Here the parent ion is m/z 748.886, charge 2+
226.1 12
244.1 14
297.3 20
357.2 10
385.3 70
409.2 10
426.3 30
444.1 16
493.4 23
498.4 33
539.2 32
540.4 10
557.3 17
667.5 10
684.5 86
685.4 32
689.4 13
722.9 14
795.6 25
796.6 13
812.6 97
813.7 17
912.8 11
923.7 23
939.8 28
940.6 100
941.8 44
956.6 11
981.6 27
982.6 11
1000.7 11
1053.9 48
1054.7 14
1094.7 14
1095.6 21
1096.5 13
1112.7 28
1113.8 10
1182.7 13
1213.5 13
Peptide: EANELQQWITEK(+8) [very high, 99%]
Elemental formula: C59[13C]6H101N15[15N]2O23; Calculated mass: 1495.7398 Da; Bonds covered: 8 of 11; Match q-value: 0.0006; Taxon: Mus musculus; Measured neutral mass: 1495.757 Da
What each peak is:
940.6 → y7
812.6 → y6
684.5 → y5
385.3 → y3
1053.9 → y8
941.8 → y7 isotope
498.4 → y4
539.2 → b5-H2O
426.3 → b4-H2O
1112.7 → b9
981.6 → b8-H2O
795.6 → b7-H2O or y6-NH3
1095.6 → b9-NH3
297.3 → b3-H2O
557.3 → b5
813.7 → y6 isotope
444.1 → b4
1054.7 → y8 isotope
1094.7 → b9-H2O
1182.7 → y9
1213.5 → b10
1096.5 → b9-NH3 isotope
540.4 → b5-NH3
1113.8 → b9 isotope
667.5 → b6-H2O or y5-NH3

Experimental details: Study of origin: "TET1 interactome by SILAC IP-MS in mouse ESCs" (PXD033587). The biological material was derived from Mus musculus. Experimental condition: material: embryonic stem cells; silac mix: empty vector IP (light) vs Tet1 FLAG IP (heavy). Proteins were subjected to digestion with trypsin. Precursors were fragmented using CID; instrument: LTQ Orbitrap Velos. The fragment scans are low resolution (about ±0.5 m/z).